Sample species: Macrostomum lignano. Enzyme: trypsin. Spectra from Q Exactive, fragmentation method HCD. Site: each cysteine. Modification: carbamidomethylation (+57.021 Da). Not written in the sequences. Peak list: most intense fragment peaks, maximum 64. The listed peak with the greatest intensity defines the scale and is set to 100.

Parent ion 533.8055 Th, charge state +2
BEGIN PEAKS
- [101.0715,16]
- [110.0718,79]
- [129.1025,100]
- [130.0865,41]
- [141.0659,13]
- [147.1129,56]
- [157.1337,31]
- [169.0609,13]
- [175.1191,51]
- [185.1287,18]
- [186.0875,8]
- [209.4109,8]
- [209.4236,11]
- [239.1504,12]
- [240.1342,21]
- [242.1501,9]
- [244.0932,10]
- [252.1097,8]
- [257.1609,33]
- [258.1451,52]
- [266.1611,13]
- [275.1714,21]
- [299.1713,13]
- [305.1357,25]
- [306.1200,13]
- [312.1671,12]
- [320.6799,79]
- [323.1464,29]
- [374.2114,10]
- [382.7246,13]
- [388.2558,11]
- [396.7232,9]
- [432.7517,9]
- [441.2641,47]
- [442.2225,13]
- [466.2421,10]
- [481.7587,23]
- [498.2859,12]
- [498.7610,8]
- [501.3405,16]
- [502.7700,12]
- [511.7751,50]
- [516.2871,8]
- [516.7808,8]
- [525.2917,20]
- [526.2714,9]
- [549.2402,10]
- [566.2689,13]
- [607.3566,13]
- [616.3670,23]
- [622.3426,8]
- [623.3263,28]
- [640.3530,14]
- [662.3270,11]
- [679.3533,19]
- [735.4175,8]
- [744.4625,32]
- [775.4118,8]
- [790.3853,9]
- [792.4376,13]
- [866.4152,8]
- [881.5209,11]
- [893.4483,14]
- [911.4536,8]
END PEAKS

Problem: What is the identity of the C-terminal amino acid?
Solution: Lysine, i.e. K.

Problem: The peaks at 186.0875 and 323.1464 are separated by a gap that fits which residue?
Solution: Gap of 137.0589 observed, consistent with residue mass 137.0589 for histidine (H).

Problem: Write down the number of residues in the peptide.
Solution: 9 residues.

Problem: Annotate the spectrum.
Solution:
mz,ion
147.1129,y1 +K
275.1714,y2 +Q
388.2558,y3 +L
501.3405,y4 +L
616.3670,y5 +D
744.4625,y6 +K
881.5209,y7 +H
441.2641,y7++
498.2859,y8++ +N
186.0875,b2 +AN
323.1464,b3 +H
566.2689,b5 +KD
679.3533,b6 +L
792.4376,b7 +L
396.7232,b7++
129.1025,y1-H2O
130.0865,y1-NH3
257.1609,y2-H2O
258.1451,y2-NH3
432.7517,y7-NH3++
169.0609,b2-NH3
305.1357,b3-H2O
306.1200,b3-NH3
549.2402,b5-NH3
662.3270,b6-NH3
775.4118,b7-NH3
525.2917,prec-NH3++
242.1501,internal LQ
252.1097,internal NH
266.1611,internal HK
101.0715,imm. Q
110.0718,imm. H

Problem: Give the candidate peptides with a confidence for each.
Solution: ANHKDLLQK (confident, 99%)

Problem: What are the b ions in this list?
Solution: b2, b3, b5, b6 and b7.

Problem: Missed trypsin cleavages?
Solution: Missed cleavages: 1; C-terminal to K4.

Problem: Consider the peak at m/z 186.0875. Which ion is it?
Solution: The peak at m/z 186.0875 belongs to b2, i.e. the first 2 residues (AN), charge 1+.

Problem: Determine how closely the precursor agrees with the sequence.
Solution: Taking 533.8038 as the calculated m/z, the error equals +3.1 ppm.